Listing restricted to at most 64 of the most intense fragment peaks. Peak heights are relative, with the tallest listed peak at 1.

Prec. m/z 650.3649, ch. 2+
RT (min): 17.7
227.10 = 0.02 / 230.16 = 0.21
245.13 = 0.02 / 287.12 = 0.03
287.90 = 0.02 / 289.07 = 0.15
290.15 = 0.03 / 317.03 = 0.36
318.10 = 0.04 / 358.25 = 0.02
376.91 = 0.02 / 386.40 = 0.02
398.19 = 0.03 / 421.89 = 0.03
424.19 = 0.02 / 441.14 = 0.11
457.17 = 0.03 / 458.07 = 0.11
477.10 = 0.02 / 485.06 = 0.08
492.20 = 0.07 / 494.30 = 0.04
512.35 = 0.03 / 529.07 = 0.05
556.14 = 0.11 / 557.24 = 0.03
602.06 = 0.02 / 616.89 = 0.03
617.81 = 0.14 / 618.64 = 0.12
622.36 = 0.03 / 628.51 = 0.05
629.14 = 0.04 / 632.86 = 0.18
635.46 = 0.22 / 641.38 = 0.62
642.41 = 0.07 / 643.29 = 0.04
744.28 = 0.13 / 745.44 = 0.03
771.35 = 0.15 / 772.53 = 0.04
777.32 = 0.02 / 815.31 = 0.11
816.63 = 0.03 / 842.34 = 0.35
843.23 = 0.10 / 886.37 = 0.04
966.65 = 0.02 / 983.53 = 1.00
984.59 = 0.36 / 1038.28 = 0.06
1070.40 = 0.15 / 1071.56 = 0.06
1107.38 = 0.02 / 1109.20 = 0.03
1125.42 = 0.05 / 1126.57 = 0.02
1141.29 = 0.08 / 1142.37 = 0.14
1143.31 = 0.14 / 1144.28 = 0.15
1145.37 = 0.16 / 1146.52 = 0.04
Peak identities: a1 (289.07) | b1 (317.03) | y4-NH3 (441.14) | a3 (457.17) | y4 (458.07) | b3 (485.06) | y10++ (492.20) | b4 (556.14) | b4 isotope (557.24) | precursor-H2O++ (641.38) | b5 (643.29) | y7 (744.28) | y7 isotope (745.44) | b6 (771.35) | b6 isotope (772.53) | y8 (815.31) | b7 (842.34) | b7 isotope (843.23) | y9 (886.37) | y10 (983.53) | y10 isotope (984.59) | b10 (1125.42) | b10 isotope (1126.57)
Rank 1: (tmt)-SPAASQAPVSR
Posterior probability: 0.99
Mods: a TMT 6/10/11-plex tag on the N-terminus
Chemical formula: C52[13C]4H95N16[15N]O18
Theoretical neutral mass: 1298.7146 Da
Mass error: +0.5 ppm
Matched intensity: 60%
Cleavages seen: 8 of 10
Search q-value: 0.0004
Protein: Phosphodiesterase (Pde4b, B1AWC9)
Neutral mass: 1298.715 Da
Residues whose order the peaks leave open: P8-S10

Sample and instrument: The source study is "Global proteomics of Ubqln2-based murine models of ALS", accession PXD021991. Species listed for the study: Homo sapiens and Mus musculus. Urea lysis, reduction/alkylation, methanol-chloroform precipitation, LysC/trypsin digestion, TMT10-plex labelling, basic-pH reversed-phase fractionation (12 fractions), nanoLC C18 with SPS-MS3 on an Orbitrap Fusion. Conditions of this sample: material: hippocampus; tmt channels: Ubqln2 knockout and wild type littermates mixed; method: TMT10-plex SPS-MS3, Orbitrap Fusion; fraction: 10. Digestion: trypsin. Fragment ions were generated by CID. Fragment tolerance: 0.5 m/z.